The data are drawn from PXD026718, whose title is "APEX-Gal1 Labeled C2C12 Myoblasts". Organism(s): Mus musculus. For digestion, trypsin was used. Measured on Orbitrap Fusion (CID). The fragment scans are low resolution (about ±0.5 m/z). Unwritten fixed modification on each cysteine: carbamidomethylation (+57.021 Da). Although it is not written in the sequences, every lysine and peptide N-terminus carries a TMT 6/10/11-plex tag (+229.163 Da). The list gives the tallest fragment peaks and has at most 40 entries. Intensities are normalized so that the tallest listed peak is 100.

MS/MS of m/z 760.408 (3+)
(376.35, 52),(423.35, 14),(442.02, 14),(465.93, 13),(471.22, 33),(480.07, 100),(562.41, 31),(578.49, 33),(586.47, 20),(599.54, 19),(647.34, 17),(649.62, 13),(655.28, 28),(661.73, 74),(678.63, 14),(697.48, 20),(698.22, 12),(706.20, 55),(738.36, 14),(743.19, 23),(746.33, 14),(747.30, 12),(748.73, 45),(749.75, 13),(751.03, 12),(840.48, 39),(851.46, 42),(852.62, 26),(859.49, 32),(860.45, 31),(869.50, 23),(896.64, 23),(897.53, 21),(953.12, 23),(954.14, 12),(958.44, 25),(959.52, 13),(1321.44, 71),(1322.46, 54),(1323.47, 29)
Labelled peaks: nothing assigned
Assignment: no reliable match
Observed mass: 2278.202 Da